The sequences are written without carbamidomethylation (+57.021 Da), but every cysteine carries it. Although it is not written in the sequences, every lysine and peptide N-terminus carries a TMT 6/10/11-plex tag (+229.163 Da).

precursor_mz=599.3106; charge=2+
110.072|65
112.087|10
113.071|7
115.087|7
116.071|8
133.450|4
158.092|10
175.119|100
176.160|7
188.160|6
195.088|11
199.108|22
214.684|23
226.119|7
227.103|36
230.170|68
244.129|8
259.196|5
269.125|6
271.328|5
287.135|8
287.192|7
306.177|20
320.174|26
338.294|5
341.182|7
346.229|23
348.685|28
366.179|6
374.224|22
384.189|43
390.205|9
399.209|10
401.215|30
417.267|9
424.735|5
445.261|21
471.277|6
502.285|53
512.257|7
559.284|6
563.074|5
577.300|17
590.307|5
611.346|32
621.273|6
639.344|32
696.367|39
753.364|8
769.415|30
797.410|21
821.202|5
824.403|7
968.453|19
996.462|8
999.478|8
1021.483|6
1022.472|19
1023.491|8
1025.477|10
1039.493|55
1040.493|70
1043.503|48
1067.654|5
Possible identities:
- GSAGHGTPER (prob. 0.90)
Modified residues: only the fixed ones | Explained intensity: 65% | Cleavages seen: 8 of 9 | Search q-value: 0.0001 | Protein match: Xin actin-binding repeat-containing protein 1 (Xirp1, O70373) | Organism: Mus musculus | Measured neutral mass: 1196.607 Da | Stretches of unproven order: P8-E9
Peak labels:
m/z 110.072: immonium H
m/z 112.087: immonium R-17
m/z 158.092: y1-17
m/z 175.119: y1
m/z 195.088: internal GH
m/z 199.108: internal TP
m/z 227.103: internal PE
m/z 230.170: cleaved tag
m/z 259.196: a1
m/z 287.135: y2-17
m/z 287.192: b1
m/z 320.174: b5(2+)
m/z 346.229: a2
m/z 348.685: b6(2+)
m/z 374.224: b2
m/z 384.189: y3-17
m/z 390.205: b7-18(2+)
m/z 399.209: b7(2+)
m/z 401.215: y3
m/z 417.267: a3
m/z 445.261: b3
m/z 502.285: b4
m/z 512.257: b9(2+)
m/z 559.284: y5
m/z 590.307: precursor-18(2+)
m/z 611.346: a5
m/z 639.344: b5
m/z 696.367: b6
m/z 753.364: y7
m/z 769.415: a7
m/z 797.410: b7
m/z 824.403: y8

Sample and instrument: Sample organism: Mus musculus. Sample details: material: skeletal muscle. Enzymatic digestion was performed using trypsin. MS used: Q Exactive HF.